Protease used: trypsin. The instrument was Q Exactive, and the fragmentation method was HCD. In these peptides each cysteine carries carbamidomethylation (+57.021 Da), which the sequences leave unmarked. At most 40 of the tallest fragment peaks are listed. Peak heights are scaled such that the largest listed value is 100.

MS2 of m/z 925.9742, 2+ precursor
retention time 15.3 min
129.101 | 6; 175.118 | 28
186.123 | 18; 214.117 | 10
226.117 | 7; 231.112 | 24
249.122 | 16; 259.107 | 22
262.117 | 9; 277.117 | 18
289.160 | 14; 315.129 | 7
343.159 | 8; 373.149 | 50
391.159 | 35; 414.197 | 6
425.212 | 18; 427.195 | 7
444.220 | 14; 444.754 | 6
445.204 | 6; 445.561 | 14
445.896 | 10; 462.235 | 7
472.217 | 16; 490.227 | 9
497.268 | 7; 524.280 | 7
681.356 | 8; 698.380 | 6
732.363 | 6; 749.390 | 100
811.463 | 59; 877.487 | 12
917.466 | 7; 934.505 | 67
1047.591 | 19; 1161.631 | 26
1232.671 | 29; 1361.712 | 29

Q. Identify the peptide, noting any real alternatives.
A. EFNVEANIGKPQVSYR
Probability: 99%

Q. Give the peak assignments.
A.
- y1, 175.118
- internal GK, 186.123
- internal NV, 214.117
- internal PQ, 226.117
- a2, 249.122
- b2-H2O, 259.107
- internal FN, 262.117
- b2, 277.117
- internal EAN, 315.129
- internal NVE, 343.159
- b3-H2O, 373.149
- b3, 391.159
- internal NVEA, 414.197
- y3, 425.212
- a4, 462.235
- b4-H2O, 472.217
- b4, 490.227
- y4, 524.280
- y12++, 681.356
- y6-NH3, 732.363
- y6, 749.390
- y7, 877.487
- y8, 934.505
- y9, 1047.591
- y10, 1161.631
- y11, 1232.671
- y12, 1361.712

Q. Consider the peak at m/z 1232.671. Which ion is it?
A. Ion y11 is the peak at m/z 1232.671: the last 11 residues (ANIGKPQVSYR), charge 1+.